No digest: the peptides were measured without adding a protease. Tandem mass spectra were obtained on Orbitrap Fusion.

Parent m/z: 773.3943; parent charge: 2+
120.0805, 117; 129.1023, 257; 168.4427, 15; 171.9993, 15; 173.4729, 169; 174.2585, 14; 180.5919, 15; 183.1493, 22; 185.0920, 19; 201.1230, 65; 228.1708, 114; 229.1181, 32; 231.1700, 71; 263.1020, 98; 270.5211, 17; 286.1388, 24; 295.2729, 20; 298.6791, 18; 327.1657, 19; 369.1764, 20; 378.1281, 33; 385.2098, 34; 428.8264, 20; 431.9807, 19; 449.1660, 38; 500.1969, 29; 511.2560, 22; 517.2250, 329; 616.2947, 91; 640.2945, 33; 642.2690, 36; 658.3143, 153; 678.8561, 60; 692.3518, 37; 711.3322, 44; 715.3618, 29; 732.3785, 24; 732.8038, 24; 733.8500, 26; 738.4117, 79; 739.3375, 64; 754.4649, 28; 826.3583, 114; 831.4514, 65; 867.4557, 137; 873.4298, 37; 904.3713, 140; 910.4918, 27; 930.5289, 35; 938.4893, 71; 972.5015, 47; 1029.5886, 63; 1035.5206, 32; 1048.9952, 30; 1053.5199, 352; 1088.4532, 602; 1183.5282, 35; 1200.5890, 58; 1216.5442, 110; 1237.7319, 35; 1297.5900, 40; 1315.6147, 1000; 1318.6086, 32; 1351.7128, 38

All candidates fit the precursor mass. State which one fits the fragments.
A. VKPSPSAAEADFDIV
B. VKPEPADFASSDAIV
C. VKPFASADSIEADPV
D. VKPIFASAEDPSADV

A; VKPSPSAAEADFDIV. Tally of matched b and y ions: 10 for A, 5 for B, 2 for C and 2 for D.

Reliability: 0.98
Ions assigned: b13 at 1315.6147, b11 at 1053.5199, b13^2+ at 658.3143, b9 at 867.4557, F immonium at 120.0805, b2 at 228.1708, DF internal at 263.1020, b8 at 738.4117, b10 at 938.4893, y2 at 231.1700, DI-CO internal at 201.1230, b12 at 1200.5890, ADFD internal at 449.1660, DFD internal at 378.1281, DI internal at 229.1181, y13 at 1318.6086, a10 at 910.4918, PSPS internal at 369.1764, PSAA internal at 327.1657, PS internal at 185.0920